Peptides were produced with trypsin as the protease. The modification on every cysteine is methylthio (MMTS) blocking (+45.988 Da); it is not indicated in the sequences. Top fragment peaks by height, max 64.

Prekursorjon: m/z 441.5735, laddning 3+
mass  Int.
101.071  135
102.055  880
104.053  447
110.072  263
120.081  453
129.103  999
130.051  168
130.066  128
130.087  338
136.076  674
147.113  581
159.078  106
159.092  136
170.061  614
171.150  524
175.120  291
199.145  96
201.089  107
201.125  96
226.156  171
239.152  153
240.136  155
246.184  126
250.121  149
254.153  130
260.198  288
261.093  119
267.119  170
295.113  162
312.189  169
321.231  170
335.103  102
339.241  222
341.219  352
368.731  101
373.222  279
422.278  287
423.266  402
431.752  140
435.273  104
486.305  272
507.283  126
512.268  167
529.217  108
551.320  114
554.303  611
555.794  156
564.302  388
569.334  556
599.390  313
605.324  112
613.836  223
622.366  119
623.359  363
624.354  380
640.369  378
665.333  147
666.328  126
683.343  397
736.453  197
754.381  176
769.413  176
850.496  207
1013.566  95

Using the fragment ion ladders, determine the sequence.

Taking the precursor at m/z 441.5735 with its charge of 3+, we get a neutral mass of 1321.699 Da.

Beginning at water plus a proton (19.018), read the y ions from the C-terminus:
y1 147.113: +128.095 = K
y2 260.198: +113.085 = L/I
y3 423.266: +163.068 = Y
y4 554.303: +131.037 = M
y5 683.343: +129.040 = E
y6 754.381: +71.038 = A
How far from the last y ion to MH+? 568.32 = residues left unassigned

b series, N-terminal end first, starting from the mass of a proton (1.007):
b2 226.156: +225.149 = a gap, perhaps K + P
b3 339.241: +113.085 = L/I
b5 569.334: +230.093 = a gap, perhaps E + T, or M + V
b6 640.369: +71.035 = A
b7 769.413: +129.044 = E

So far the sequence reads [225.149]L[230.093]AEMYLK, with masses in place of the unread parts. L stands for leucine or isoleucine, which have the same mass.

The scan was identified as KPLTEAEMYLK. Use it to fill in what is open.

225.149: KP, 225.148 by calculation
230.093: TE, 230.090 by calculation
Total: 1321.695 Da calculated, 1321.699 Da from the precursor.

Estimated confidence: near certain, 99%
Assigned peaks: imm(E) at 102.06, imm(M) at 104.05, y1-H2O at 129.10, y1-NH3 at 130.09, imm(Y) at 136.08, y1 at 147.11, b2 at 226.16, y2 at 260.20, b3-H2O at 321.23, b3 at 339.24, b4-H2O at 422.28, y3 at 423.27, b5-H2O at 551.32, y4 at 554.30, b5 at 569.33, b6 at 640.37, y5-H2O at 665.33, y5 at 683.34, y6 at 754.38, b7 at 769.41